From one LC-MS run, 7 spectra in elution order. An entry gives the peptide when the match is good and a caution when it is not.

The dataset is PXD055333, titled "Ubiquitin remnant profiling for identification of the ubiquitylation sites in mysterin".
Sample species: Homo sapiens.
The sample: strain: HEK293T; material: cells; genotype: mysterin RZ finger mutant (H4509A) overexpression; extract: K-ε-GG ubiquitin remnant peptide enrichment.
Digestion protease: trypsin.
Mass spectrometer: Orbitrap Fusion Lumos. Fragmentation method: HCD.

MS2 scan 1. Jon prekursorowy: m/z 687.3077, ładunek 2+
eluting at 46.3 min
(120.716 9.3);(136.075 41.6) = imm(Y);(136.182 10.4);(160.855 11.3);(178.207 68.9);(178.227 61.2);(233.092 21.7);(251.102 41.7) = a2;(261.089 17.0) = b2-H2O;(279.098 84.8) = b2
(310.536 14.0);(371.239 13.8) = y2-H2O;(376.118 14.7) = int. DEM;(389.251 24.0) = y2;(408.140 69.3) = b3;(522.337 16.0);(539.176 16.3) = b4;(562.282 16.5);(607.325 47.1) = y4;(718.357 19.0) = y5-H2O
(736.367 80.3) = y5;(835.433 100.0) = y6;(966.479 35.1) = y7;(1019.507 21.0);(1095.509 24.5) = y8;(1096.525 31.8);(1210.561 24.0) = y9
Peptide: YDEMVESMK(gg)K
Estimated confidence: 0.60
Competing matches: YDEMVESMKK(gg), probability 0.35
From protein: 14-3-3 protein epsilon (YWHAE, P62258)

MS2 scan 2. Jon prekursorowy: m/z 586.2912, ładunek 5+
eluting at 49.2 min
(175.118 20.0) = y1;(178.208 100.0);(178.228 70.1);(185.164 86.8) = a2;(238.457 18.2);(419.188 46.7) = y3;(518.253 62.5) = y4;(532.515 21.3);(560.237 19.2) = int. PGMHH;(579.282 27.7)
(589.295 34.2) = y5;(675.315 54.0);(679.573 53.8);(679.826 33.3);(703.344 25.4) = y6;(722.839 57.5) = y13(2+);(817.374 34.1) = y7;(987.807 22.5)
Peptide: VLPGMHHPIQMK(gg)PADSEKNNAVEDR
Estimated confidence: 0.75
Competing matches: VLPGMHHPIQMKPADSEK(gg)NNAVEDR, probability 0.15
From protein: CUGBP Elav-like family member 1 (CELF1, Q92879)

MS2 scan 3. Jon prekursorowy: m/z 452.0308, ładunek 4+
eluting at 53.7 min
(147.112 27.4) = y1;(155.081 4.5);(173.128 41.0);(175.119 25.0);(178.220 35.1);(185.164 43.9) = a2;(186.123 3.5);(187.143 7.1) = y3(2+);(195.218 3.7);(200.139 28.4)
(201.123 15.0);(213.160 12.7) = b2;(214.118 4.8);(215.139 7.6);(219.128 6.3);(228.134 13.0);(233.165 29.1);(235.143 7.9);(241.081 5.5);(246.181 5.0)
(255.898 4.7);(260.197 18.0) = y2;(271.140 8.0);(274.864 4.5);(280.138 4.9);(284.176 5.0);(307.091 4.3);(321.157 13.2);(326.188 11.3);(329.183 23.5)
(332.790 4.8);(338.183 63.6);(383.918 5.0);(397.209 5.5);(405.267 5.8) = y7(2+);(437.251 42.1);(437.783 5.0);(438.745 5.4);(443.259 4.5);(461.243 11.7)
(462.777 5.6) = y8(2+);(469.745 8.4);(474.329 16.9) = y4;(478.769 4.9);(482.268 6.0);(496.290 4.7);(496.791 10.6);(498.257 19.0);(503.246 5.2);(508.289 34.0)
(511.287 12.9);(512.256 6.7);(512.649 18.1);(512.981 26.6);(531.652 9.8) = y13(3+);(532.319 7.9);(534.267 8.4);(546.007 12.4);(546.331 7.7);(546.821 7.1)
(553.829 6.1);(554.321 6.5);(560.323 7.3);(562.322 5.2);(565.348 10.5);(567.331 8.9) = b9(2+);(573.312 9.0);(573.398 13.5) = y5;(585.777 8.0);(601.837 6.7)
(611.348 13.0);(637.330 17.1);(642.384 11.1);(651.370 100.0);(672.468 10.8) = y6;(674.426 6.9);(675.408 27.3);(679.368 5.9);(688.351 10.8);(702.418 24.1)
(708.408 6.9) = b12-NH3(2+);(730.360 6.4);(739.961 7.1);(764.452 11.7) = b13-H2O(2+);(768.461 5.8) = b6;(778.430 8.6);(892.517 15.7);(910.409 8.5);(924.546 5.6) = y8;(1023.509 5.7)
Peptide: IVK(gg)ANKLDHVVTIIK
Estimated confidence: 0.55
Competing matches: IVKANK(gg)LDHVVTIIK, probability 0.40
From protein: Protein arginine N-methyltransferase 1 (PRMT1, Q99873)

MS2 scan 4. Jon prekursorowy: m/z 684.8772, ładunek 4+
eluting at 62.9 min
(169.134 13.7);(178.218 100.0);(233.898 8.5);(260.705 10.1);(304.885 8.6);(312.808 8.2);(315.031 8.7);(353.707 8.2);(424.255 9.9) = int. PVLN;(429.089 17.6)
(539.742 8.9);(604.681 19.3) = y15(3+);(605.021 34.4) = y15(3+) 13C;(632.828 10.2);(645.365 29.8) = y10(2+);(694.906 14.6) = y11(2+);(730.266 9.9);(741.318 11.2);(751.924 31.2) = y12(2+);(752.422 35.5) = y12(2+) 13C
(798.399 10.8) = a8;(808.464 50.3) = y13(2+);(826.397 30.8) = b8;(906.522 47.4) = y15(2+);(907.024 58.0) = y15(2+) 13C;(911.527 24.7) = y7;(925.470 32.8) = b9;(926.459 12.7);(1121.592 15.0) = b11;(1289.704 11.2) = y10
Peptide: LKPDEGGEVPVLNVSYKPQK(gg)ISPK
Estimated confidence: 0.55
Competing matches: LKPDEGGEVPVLNVSYKPQKISPK(gg), probability 0.30
From protein: ATP-binding cassette sub-family E member 1 (ABCE1, P61221)

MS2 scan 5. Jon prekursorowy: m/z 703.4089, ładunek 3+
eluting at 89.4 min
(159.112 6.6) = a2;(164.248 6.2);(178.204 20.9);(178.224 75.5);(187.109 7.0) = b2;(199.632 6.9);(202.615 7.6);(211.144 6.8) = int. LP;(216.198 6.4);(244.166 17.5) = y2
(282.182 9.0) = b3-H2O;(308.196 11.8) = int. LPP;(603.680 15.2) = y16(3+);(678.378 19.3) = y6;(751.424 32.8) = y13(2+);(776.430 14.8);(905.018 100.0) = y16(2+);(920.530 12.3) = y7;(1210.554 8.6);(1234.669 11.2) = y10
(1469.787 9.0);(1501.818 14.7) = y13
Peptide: VSLPPIPAVSNIK(gg)SLSFPK
Estimated confidence: 0.90
Competing matches: n/a
Backbone bonds with an ion: 7 of 18
From protein: Ubiquitin-associated protein 1 (UBAP1, Q9NZ09)
Residues whose order the peaks leave open: V1-S2, P4-I6, P7-V9, S10-I12, S14-F17, P18-K19

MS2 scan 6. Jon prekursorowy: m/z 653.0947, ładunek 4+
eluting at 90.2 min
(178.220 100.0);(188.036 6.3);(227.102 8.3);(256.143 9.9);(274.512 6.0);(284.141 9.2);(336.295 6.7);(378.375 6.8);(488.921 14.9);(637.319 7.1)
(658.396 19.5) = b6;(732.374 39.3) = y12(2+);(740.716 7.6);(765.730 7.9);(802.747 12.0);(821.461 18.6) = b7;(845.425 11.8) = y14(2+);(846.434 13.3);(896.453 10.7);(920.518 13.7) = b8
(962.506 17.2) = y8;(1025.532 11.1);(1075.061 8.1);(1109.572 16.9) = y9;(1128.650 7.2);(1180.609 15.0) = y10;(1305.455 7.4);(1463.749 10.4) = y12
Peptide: KYPGVIYVPEPWAFYTLHVSSR
Estimated confidence: 0.90
Competing matches: n/a
Backbone bonds with an ion: 7 of 21
From protein: Ceroid-lipofuscinosis neuronal protein 6 (CLN6, Q9NWW5)
Residues whose order the peaks leave open: K1-I6, P9-E10, P11-W12, Y15-R22

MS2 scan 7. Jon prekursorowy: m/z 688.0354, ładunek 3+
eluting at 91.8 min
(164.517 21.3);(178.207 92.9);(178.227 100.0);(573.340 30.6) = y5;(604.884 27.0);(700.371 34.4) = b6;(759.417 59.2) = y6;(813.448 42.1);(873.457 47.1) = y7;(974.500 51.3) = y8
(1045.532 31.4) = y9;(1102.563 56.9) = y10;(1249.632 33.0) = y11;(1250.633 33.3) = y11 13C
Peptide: C(cam)KGQLLIFGATNWDLIGR
Estimated confidence: 0.90
Competing matches: n/a
Backbone bonds with an ion: 8 of 17
From protein: Protein RCC2 (RCC2, Q9P258)
Residues whose order the peaks leave open: C1-L6, D14-R18